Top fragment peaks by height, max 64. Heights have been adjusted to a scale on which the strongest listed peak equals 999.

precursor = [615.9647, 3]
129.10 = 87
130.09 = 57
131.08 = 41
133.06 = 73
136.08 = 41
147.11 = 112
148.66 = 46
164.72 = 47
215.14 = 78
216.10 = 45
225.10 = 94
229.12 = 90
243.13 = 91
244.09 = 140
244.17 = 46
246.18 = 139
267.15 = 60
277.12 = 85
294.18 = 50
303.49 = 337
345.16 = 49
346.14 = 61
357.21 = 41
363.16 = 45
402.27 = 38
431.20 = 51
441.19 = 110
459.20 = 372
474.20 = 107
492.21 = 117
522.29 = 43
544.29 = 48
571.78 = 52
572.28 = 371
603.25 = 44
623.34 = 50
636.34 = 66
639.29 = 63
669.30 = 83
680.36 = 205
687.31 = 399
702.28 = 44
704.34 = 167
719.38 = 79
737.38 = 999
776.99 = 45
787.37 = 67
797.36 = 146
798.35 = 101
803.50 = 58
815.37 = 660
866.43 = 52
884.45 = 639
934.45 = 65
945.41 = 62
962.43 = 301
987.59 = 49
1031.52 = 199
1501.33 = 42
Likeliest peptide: HSSFIDQFFGGTFEVK [secure, 99%]
Modifications: none | Theoretical neutral mass: 1844.8733 Da | Precursor mass error: -0.6 ppm | Share of listed intensity explained: 77% | Protein match: Ubiquitin carboxyl-terminal hydrolase (Usp14, Q9VKZ8) | Protein's organism: Drosophila melanogaster
Fragment assignments:
129.10 = 87 [y1-H2O]
130.09 = 57 [y1-NH3]
131.08 = 41 [?]
133.06 = 73 [?]
136.08 = 41 [?]
147.11 = 112 [y1]
148.66 = 46 [?]
164.72 = 47 [?]
215.14 = 78 [?]
216.10 = 45 [internal GGT]
225.10 = 94 [b2]
229.12 = 90 [internal ID]
243.13 = 91 [?]
244.09 = 140 [internal DQ]
244.17 = 46 [?]
246.18 = 139 [y2]
267.15 = 60 [?]
277.12 = 85 [internal FE]
294.18 = 50 [?]
303.49 = 337 [?]
345.16 = 49 [?]
346.14 = 61 [?]
357.21 = 41 [y3-H2O]
363.16 = 45 [internal FGGT]
402.27 = 38 [?]
431.20 = 51 [a4]
441.19 = 110 [b4-H2O]
459.20 = 372 [b4]
474.20 = 107 [?]
492.21 = 117 [?]
522.29 = 43 [y4]
544.29 = 48 [a5]
571.78 = 52 [y10-NH3²⁺]
572.28 = 371 [b5]
603.25 = 44 [?]
623.34 = 50 [y5]
636.34 = 66 [?]
639.29 = 63 [?]
669.30 = 83 [b6-H2O]
680.36 = 205 [y6]
687.31 = 399 [b6]
702.28 = 44 [?]
704.34 = 167 [?]
719.38 = 79 [y7-H2O]
737.38 = 999 [y7]
776.99 = 45 [?]
787.37 = 67 [a7]
797.36 = 146 [b7-H2O]
798.35 = 101 [b7-NH3]
803.50 = 58 [?]
815.37 = 660 [b7]
866.43 = 52 [y8-H2O]
884.45 = 639 [y8]
934.45 = 65 [a8]
945.41 = 62 [b8-NH3]
962.43 = 301 [b8]
987.59 = 49 [?]
1031.52 = 199 [y9]
1501.33 = 42 [?]

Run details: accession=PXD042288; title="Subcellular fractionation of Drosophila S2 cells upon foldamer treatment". Material from Drosophila melanogaster was analysed. Conditions of this sample: material: cultured cells; medium: Schneider's Drosophila medium; time: 48 h. Protease for the digest: trypsin. Fragment spectra were generated by HCD and measured on Q Exactive HF.